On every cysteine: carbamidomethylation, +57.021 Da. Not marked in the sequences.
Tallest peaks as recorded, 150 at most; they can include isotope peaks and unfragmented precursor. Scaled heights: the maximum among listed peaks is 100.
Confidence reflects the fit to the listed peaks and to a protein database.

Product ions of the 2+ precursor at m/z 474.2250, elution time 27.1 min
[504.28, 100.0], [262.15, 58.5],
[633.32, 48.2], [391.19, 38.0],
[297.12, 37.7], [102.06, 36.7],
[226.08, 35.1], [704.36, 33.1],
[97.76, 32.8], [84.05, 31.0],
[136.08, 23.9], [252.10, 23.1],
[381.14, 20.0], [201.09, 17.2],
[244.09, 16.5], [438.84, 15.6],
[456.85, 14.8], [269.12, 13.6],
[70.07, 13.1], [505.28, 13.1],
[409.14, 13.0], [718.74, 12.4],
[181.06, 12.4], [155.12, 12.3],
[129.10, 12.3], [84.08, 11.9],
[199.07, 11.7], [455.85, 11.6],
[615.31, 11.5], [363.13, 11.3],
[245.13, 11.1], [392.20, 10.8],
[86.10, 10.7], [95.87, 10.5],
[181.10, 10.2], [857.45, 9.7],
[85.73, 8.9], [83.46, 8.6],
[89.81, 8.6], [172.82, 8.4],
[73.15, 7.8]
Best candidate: ENAELESR
Match probability: 0.99
Other contenders: none
Calculated mass: 946.4356 Da | Explained intensity: 60% | Backbone bonds with an ion: 5 of 7 | Stretches of unproven order: E1-N2, S7-R8
Annotated peaks: y4 504.28; y2 262.15; y5 633.32; y3 391.19; b3-H2O 297.12; a1 102.06; b2-H2O 226.08; y6 704.36; imm. E-H2O 84.05; AE internal 201.09; b2 244.09; y4 isotope 505.28; y5-H2O 615.31; y2-NH3 245.13; y3 isotope 392.20; imm. L/I 86.10

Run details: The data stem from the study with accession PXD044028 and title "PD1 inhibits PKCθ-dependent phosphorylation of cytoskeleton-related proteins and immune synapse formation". Sample species: Homo sapiens. Enzyme: trypsin.